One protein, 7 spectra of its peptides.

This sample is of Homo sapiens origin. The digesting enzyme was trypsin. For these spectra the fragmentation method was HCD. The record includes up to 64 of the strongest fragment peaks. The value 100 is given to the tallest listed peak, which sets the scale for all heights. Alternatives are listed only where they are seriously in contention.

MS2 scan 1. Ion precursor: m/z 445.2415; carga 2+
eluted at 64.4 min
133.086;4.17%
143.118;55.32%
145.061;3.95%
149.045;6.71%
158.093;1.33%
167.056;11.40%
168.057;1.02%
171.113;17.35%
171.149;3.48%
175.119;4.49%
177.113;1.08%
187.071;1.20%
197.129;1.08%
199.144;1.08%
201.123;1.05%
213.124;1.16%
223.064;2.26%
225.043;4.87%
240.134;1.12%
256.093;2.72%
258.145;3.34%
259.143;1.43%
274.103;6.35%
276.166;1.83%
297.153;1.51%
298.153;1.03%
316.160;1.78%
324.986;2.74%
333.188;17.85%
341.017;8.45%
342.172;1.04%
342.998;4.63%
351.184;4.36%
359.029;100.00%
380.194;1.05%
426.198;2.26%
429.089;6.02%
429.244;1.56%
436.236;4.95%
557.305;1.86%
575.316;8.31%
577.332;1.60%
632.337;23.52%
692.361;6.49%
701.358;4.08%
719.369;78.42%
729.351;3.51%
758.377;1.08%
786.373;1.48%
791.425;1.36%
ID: GLSGELGTR
Conf.: 0.99
Next best: none
Annotation:
  143.118 a2
  145.061 internal SG
  158.093 y1-NH3
  171.113 b2
  175.119 y1
  187.071 internal GE
  201.123 internal LS
  240.134 b3-H2O
  256.093 internal SGE-H2O
  258.145 b3
  259.143 y2-NH3
  274.103 internal SGE
  276.166 y2
  297.153 b4-H2O
  316.160 y3-NH3
  333.188 y3
  351.184 y7-H2O++
  426.198 b5-H2O
  429.244 y4-NH3
  436.236 p-H2O++
  557.305 y5-H2O
  575.316 y5
  632.337 y6
  701.358 y7-H2O
  719.369 y7

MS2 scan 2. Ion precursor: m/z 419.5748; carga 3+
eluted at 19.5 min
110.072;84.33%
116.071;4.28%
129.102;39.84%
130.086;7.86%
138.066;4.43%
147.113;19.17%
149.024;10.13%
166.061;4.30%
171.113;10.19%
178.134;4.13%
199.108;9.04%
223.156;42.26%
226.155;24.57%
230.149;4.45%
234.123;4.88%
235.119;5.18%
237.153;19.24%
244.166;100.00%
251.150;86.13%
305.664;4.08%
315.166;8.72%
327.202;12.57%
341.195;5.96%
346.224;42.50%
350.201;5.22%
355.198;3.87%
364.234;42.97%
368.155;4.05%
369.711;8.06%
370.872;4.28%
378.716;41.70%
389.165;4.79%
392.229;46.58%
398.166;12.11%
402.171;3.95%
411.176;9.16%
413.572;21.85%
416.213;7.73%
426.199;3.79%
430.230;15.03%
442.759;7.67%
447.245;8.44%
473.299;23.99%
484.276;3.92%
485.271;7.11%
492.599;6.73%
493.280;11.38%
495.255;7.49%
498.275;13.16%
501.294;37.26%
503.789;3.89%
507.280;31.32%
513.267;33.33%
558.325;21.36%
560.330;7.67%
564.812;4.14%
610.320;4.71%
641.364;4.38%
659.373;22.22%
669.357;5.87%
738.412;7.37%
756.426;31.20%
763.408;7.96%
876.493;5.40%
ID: HLLHPTKGEPK
Conf.: 0.99
Next best: none
Annotation:
  110.072 imm H
  129.102 y1-H2O
  130.086 y1-NH3
  147.113 y1
  171.113 internal PT-CO
  199.108 internal PT
  223.156 a2
  226.155 y2-H2O
  230.149 internal TK
  235.119 internal HP
  244.166 y2
  251.150 b2
  315.166 internal KGE
  327.202 internal PTK
  341.195 b6-H2O++
  346.224 b3-H2O
  350.201 b6++
  355.198 y3-H2O
  364.234 b3
  369.711 y7-H2O++
  378.716 y7++
  413.572 p-H2O+++
  416.213 internal TKGE
  430.230 y4
  442.759 b8++
  447.245 y8++
  473.299 a4
  498.275 b9-H2O++
  501.294 b4
  503.789 y9++
  507.280 b9++
  513.267 internal PTKGE
  558.325 y5
  560.330 y10++
  610.320 internal PTKGEP
  641.364 y6-H2O
  659.373 y6
  738.412 y7-H2O
  756.426 y7

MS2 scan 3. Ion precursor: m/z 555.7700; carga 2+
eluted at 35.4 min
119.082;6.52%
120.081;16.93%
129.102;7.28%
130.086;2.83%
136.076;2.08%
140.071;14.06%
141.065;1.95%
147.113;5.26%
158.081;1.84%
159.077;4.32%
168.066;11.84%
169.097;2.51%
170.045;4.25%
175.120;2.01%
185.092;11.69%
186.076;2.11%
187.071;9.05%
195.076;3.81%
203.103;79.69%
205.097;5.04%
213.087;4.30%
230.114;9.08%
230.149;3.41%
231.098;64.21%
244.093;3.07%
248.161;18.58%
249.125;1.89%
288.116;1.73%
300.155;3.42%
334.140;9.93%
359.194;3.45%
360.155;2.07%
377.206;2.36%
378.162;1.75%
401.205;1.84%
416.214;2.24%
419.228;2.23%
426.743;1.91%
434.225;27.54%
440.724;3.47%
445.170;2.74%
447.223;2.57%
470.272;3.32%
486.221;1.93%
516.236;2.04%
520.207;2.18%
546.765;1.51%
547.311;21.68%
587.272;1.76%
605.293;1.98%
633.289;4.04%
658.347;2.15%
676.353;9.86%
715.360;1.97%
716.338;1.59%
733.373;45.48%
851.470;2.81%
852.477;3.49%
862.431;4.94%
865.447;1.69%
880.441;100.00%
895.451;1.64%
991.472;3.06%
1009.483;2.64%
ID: TQ(+0.98)FGEIGETK
Conf.: 0.99
Next best: none
Annotation:
  120.081 imm F
  129.102 y1-H2O
  130.086 y1-NH3
  147.113 y1
  159.077 internal GE-CO
  187.071 internal GE
  203.103 a2
  205.097 internal FG
  213.087 b2-H2O
  230.149 y2-H2O
  231.098 b2
  248.161 y2
  288.116 internal GET
  300.155 internal GEI
  334.140 internal Q(+0.98)FG
  359.194 y3-H2O
  360.155 b3-H2O
  377.206 y3
  378.162 b3
  401.205 internal IGET
  416.214 y4-H2O
  434.225 y4
  440.724 y8++
  447.223 internal FGEI
  546.765 p-H2O++
  547.311 y5
  658.347 y6-H2O
  676.353 y6
  715.360 y7-H2O
  733.373 y7
  862.431 y8-H2O
  880.441 y8
  991.472 y9-H2O
  1009.483 y9

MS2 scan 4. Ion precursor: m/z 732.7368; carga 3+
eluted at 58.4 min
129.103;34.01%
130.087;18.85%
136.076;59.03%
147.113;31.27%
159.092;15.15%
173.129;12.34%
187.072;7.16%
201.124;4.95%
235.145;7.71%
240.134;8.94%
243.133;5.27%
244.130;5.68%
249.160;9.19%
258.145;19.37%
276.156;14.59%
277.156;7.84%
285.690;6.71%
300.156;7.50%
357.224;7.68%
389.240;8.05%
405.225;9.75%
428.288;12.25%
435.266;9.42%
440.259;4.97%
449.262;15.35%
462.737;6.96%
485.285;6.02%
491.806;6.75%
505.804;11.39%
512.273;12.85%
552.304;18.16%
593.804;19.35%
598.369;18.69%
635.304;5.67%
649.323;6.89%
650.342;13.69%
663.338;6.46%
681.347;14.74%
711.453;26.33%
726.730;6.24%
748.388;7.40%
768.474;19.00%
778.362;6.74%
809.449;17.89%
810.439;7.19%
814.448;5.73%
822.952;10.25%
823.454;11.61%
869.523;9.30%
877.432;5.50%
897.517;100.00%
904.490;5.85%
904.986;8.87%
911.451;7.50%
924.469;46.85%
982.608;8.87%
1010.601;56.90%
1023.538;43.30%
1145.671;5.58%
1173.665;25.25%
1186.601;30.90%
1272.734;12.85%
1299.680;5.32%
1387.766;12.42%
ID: TVRQLLGELYVDKEYLEK
Conf.: 0.99
Next best: none
Annotation:
  129.103 y1-H2O
  130.087 y1-NH3
  136.076 imm Y
  147.113 y1
  173.129 a2
  187.072 internal GE
  201.124 b2
  243.133 internal EL
  244.130 internal DK
  249.160 internal LY-CO
  258.145 y2-H2O
  276.156 y2
  277.156 internal LY
  300.156 internal LGE
  357.224 b3
  389.240 y3
  405.225 y6++
  440.259 b8-H2O++
  449.262 b8++
  462.737 y7++
  485.285 b4
  505.804 b9++
  512.273 y8++
  552.304 y4
  593.804 y9++
  598.369 b5
  650.342 y10++
  663.338 y5-H2O
  681.347 y5
  711.453 b6
  726.730 p-H2O+++
  768.474 b7
  809.449 y6
  822.952 b14++
  823.454 b14++ isotope
  869.523 a8
  897.517 b8
  904.490 b15++
  904.986 b15++ isotope
  924.469 y7
  982.608 a9
  1010.601 b9
  1023.538 y8
  1145.671 a10
  1173.665 b10
  1186.601 y9
  1272.734 b11
  1299.680 y10
  1387.766 b12

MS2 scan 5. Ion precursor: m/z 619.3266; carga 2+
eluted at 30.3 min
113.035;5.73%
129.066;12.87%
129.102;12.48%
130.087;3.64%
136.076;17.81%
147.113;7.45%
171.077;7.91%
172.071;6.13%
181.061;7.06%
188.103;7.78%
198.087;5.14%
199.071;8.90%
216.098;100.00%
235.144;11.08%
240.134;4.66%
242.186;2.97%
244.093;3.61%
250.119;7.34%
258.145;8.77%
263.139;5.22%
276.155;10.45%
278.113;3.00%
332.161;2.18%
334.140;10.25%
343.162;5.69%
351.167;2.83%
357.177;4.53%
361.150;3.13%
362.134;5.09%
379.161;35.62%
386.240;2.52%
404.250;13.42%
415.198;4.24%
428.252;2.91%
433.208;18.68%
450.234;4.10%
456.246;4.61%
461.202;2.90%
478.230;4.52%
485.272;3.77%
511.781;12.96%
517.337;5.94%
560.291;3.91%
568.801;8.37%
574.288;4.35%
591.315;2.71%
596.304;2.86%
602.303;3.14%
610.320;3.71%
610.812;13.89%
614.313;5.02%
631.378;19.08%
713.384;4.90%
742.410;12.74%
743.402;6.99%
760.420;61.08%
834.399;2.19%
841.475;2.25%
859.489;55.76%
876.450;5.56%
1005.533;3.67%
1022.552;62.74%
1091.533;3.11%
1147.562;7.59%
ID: TNYVENLKEK
Conf.: 0.99
Next best: none
Annotation:
  129.102 y1-H2O
  130.087 y1-NH3
  136.076 imm Y
  147.113 y1
  188.103 a2
  198.087 b2-H2O
  199.071 b2-NH3
  216.098 b2
  235.144 internal YV-CO
  242.186 internal LK
  244.093 internal EN
  250.119 internal NY-CO
  258.145 y2-H2O
  263.139 internal YV
  276.155 y2
  278.113 internal NY
  343.162 internal VEN
  351.167 a3
  357.177 internal ENL
  361.150 b3-H2O
  362.134 b3-NH3
  379.161 b3
  386.240 y3-H2O
  404.250 y3
  450.234 a4
  456.246 internal VENL
  461.202 b4-NH3
  478.230 b4
  485.272 internal ENLK
  511.781 y8++
  517.337 y4
  560.291 y9-NH3++
  568.801 y9++
  610.320 p-H2O++
  610.812 p-NH3++
  631.378 y5
  742.410 y6-H2O
  760.420 y6
  834.399 b7
  841.475 y7-H2O
  859.489 y7
  1005.533 y8-NH3
  1022.552 y8
  1091.533 b9

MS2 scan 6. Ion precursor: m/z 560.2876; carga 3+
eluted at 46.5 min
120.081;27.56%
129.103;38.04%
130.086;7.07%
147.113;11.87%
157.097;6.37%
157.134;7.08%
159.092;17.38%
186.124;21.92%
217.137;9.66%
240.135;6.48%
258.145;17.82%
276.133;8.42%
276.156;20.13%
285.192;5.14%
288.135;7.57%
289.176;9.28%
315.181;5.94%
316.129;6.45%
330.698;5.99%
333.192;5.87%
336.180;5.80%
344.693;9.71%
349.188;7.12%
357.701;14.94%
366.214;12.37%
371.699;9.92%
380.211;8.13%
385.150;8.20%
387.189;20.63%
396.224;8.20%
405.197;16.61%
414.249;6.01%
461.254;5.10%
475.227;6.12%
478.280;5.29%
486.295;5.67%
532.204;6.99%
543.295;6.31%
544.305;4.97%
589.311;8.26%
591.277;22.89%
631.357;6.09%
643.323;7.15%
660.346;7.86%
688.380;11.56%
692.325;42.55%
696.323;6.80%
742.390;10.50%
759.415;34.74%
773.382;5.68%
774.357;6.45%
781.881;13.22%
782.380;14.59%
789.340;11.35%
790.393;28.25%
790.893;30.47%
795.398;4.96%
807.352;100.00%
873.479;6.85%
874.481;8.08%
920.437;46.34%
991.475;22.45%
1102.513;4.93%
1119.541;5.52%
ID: VGKFQQAIDTWEEK
Conf.: 0.99
Next best: none
Annotation:
  120.081 imm F
  129.103 a2
  130.086 y1-NH3
  147.113 y1
  157.097 b2
  159.092 imm W
  186.124 internal GK
  258.145 y2-H2O
  276.133 internal FQ
  276.156 y2
  285.192 b3
  288.135 internal TW
  316.129 internal WE
  333.192 internal GKF
  336.180 b6-NH3++
  344.693 b6++
  371.699 b7-NH3++
  380.211 b7++
  387.189 y3-H2O
  405.197 y3
  414.249 b4-H2O
  461.254 internal GKFQ
  475.227 internal FQQA
  532.204 internal DTWE
  543.295 b5-NH3
  591.277 y4
  688.380 b6
  692.325 y5
  742.390 b7-NH3
  759.415 b7
  781.881 y13-NH3++
  782.380 y13-NH3++ isotope
  789.340 y6-H2O
  790.393 y13++
  790.893 y13++ isotope
  807.352 y6
  920.437 y7
  991.475 y8
  1102.513 y9-NH3
  1119.541 y9

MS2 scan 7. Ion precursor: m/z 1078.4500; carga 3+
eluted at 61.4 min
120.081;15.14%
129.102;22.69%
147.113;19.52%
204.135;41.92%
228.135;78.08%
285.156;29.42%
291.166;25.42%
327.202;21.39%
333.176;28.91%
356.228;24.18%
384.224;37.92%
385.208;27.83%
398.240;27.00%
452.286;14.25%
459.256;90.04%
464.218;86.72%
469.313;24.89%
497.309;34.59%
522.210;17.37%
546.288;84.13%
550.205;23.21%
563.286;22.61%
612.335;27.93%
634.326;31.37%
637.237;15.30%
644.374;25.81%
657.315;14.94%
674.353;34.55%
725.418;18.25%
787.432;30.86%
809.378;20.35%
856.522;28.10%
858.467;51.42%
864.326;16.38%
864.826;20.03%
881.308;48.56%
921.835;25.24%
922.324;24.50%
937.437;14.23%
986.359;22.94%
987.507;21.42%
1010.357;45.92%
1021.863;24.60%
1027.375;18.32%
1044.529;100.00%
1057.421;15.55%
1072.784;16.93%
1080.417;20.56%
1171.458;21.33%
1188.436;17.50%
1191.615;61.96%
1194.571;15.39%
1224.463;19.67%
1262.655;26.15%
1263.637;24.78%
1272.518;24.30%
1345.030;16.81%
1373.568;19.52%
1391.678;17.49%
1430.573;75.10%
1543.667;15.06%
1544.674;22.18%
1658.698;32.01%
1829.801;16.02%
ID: (-17.03)-QWDHSEDEKETDEDDEAFGEALQSPASGK
Conf.: 0.99
Next best: none
Annotation:
  120.081 imm F
  129.102 y1-H2O
  147.113 y1
  204.135 y2
  291.166 y3
  385.208 y8-H2O++
  459.256 y5
  522.210 a4
  546.288 y6
  550.205 b4
  637.237 b5
  657.315 y7-NH3
  674.353 y7
  787.432 y8
  858.467 y9
  864.326 b14++
  864.826 b14++ isotope
  881.308 b7
  921.835 b15++
  986.359 b16++
  987.507 y10
  1010.357 b8
  1021.863 b17++
  1044.529 y11
  1072.784 p-NH3+++
  1188.436 b20++
  1191.615 y12
  1262.655 y13
  1391.678 y14

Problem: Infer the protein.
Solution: Outer dynein arm-docking complex subunit 4 (ODAD4, Q96NG3).

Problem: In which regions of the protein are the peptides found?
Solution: HLLHPTKGEPK (166-176), TVRQLLGELYVDKEYLEK (186-203), VGKFQQAIDTWEEK (373-386), TNYVENLKEK (497-506), QWDHSEDEKETDEDDEAFGEALQSPASGK (538-566), GLSGELGTR (584-592), TQFGEIGETK (652-661).

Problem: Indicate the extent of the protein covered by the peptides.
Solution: 101 of 672 residues; coverage 15%.